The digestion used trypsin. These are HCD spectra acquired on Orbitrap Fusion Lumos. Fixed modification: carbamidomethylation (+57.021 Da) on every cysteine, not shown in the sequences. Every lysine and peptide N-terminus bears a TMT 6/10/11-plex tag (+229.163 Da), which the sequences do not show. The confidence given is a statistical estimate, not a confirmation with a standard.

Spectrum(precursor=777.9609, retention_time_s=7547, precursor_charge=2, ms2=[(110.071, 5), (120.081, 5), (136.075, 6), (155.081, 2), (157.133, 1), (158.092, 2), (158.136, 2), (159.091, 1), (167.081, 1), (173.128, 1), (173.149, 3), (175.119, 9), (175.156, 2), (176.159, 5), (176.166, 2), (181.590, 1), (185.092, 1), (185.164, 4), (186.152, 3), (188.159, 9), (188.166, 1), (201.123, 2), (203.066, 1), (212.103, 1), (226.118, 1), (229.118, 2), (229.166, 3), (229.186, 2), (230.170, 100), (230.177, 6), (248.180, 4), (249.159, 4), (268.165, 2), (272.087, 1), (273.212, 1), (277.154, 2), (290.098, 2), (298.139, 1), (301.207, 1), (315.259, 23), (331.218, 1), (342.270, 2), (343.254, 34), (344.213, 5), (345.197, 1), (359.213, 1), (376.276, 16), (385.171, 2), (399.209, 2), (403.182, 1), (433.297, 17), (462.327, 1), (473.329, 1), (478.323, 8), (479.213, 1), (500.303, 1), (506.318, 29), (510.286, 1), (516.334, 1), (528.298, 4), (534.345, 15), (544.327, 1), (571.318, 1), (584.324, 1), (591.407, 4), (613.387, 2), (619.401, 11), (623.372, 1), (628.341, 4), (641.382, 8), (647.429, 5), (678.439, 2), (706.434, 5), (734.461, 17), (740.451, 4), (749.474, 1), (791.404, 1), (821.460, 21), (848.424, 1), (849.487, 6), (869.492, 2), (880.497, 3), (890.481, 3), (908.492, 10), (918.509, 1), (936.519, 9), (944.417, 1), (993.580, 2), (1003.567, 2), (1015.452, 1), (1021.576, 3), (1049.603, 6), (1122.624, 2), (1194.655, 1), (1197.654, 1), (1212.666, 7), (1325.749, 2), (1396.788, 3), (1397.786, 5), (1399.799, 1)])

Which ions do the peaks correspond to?
230.170: cleaved tag, 343.254: b1, 506.318: b2, 315.259: a1, 821.460: b5, 734.461: y5, 433.297: y2, 376.276: y1, 534.345: y3, 619.401: b3, 908.492: b6, 936.519: y7, 478.323: a2, 1212.666: y9, 136.075: imm. Y, 849.487: y6, 1049.603: y8, 647.429: y4, 706.434: b4, 591.407: a3, 249.159: int. YL-CO, 890.481: b6-H2O, 880.497: a6, 1021.576: b7, 277.154: int. YL, 201.123: int. LS, 993.580: a7, 290.098: int. SDS, 1003.567: b7-H2O, 1122.624: b8, 678.439: a4, 203.066: int. SD, 918.509: y7-H2O, 1194.655: y9-H2O, 403.182: int. LSDS, 272.087: int. SDS-H2O, 479.213: int. YLSD, 173.128: int. LS-CO, 516.334: y3-H2O

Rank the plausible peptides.
1. IYLSDSLTGK	0.99

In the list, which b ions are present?
b1, b2, b3, b4, b5, b6, b7 and b8.